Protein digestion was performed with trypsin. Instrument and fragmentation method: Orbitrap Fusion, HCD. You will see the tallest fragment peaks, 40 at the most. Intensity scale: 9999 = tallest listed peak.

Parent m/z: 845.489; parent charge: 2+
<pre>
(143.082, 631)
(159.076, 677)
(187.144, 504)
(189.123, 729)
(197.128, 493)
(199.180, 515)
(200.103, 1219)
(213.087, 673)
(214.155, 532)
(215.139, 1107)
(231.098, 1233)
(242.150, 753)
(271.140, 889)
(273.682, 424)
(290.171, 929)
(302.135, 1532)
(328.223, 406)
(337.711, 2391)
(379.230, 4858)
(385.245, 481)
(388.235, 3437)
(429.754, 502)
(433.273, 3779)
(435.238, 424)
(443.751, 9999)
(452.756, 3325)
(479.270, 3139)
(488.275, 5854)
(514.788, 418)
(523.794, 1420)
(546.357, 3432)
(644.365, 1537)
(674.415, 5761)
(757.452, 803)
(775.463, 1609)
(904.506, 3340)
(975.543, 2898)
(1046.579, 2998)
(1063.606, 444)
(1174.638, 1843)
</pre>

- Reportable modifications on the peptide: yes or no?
  Yes; a TMTpro tag on the N-terminus.

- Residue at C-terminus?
  Leucine or isoleucine (L/I)

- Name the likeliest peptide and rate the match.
  [TMTpro]-QIQTEAAQLLTGL [almost certain, 99%]

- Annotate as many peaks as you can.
  189.12  y2 +GL
290.17  y3 +T
433.27  b1 +[TMTpro]-Q
546.36  b2 +I
674.42  b3 +Q
775.46  b4 +T
904.51  b5 +E
975.54  b6 +A
1046.58  b7 +A
1174.64  b8 +Q
385.25  y4-H2O
757.45  b4-H2O
271.14  int. AAQ
302.14  int. TEA
328.22  int. LLT

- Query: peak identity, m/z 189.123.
  The peak at m/z 189.123 is the ion y2, which here means the last 2 residues (GL), charge 1+.

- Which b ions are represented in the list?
  b1, b2, b3, b4, b5, b6, b7 and b8.

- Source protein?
  Regulator of microtubule dynamics protein 1 (Rmdn1, Q4G069), residues 298 to 310.

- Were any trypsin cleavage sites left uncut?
  No missed cleavages.